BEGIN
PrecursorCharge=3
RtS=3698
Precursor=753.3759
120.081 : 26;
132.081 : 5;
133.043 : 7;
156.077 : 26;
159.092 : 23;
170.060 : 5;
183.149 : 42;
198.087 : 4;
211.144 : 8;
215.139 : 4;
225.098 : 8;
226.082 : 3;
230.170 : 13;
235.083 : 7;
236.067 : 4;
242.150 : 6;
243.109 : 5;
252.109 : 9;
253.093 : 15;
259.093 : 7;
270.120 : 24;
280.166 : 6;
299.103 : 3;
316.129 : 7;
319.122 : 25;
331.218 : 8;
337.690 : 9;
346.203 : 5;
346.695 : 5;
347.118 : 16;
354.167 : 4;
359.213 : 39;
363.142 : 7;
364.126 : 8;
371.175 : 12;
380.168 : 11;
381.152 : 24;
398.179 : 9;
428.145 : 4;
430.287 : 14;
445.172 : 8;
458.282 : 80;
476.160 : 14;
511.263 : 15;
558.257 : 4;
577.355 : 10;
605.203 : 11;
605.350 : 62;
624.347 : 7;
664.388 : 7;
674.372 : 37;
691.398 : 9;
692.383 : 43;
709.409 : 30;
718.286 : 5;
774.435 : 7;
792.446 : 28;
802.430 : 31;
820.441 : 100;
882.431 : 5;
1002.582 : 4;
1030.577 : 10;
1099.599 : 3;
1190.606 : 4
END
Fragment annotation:
| m/z | ion |
|---|---|
| 156.077 | y1 +H |
| 270.120 | y2 +N |
| 398.179 | y3 +Q |
| 511.263 | y4 +L |
| 624.347 | y5 +L |
| 882.431 | y7 +EE |
| 359.213 | b1 +(tmt)-E |
| 458.282 | b2 +V |
| 605.350 | b3 +F |
| 692.383 | b4 +S |
| 820.441 | b5 +Q |
| 1030.577 | b7 +PI |
| 1190.606 | b8 +C(cam) |
| 252.109 | y2-H2O |
| 253.093 | y2-NH3 |
| 380.168 | y3-H2O |
| 381.152 | y3-NH3 |
| 674.372 | b4-H2O |
| 802.430 | b5-H2O |
| 331.218 | a1 |
| 430.287 | a2 |
| 577.355 | a3 |
| 664.388 | a4 |
| 792.446 | a5 |
| 1002.582 | a7 |
| 183.149 | internal-PI-CO |
| 211.144 | internal-PI |
| 242.150 | internal-LQ |
| 243.109 | internal-QN |
| 259.093 | internal-EE |
| 316.129 | internal-WE |
| 319.122 | internal-C(cam)W-CO |
| 347.118 | internal-C(cam)W |
| 371.175 | internal-PIC(cam) |
| 445.172 | internal-WEE |
| 476.160 | internal-C(cam)WE |
| 558.257 | internal-WEEL |
| 605.203 | internal-C(cam)WEE |
| 120.081 | imm. F |
| 133.043 | imm. C(cam) |
| 159.092 | imm. W |
| 230.170 | tag ion |
Putative peptide: (tmt)-EVFSQPIC(cam)WEELLQNH 99%
Modified residues: a TMT 6/10/11-plex tag on the N-terminus and carbamidomethylation on C8; Elemental formula: C99[13C]4H153N24[15N]O30S; Theoretical neutral mass: 2257.1040 Da; Share of listed intensity explained: 86%; Bond coverage: 13 of 15; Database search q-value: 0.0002; Protein's organism: Rattus norvegicus; Observed mass: 2257.106 Da; Residues the ladder does not order: P6-I7

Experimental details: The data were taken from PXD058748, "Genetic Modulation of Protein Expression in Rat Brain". The sample analysed here came from Rattus norvegicus. Recorded for this sample: material: whole brain. Enzyme used for proteolysis: trypsin. Peptides were fragmented with HCD and the spectra were recorded on Orbitrap Fusion.